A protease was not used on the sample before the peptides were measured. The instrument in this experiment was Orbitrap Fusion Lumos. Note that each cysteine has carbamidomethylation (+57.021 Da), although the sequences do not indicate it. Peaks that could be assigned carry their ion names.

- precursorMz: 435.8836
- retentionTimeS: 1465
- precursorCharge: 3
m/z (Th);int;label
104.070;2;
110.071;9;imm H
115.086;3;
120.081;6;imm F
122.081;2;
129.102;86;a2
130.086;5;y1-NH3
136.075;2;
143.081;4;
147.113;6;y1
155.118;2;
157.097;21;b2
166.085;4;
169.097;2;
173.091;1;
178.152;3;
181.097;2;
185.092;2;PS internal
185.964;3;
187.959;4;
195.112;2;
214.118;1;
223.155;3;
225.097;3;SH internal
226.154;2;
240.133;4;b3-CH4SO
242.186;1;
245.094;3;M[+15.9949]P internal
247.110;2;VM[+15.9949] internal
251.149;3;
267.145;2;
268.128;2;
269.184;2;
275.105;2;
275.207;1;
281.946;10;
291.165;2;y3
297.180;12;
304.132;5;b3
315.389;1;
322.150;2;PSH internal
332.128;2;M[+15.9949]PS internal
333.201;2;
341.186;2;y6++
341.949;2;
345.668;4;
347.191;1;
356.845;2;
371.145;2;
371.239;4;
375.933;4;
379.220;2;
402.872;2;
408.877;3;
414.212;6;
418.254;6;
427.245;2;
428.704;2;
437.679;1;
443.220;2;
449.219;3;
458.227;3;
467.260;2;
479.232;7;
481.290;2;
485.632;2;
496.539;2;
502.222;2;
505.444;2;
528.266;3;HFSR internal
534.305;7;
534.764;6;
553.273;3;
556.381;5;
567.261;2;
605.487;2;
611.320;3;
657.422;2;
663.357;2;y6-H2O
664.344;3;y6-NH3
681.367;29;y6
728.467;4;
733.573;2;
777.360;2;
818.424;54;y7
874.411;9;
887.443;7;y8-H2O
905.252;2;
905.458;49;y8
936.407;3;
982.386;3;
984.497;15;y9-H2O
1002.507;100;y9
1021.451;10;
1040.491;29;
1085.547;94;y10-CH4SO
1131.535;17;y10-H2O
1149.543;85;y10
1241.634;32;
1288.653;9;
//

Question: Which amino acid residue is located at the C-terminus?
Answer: The residue is lysine (K).

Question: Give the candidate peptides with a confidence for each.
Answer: GVM[+15.9949]PSHFSRGSK - very strong, 99%

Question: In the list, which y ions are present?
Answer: y1, y3, y6, y7, y8, y9 and y10.

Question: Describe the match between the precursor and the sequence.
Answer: That is an error of -0.4 ppm, since the calculated m/z is 435.8838.

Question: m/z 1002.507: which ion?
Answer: That peak, m/z 1002.507, is y9: the last 9 residues (PSHFSRGSK), charge 1+.

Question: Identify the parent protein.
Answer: Small ribosomal subunit protein eS19 (RPS19, P39019), residues 86 to 97.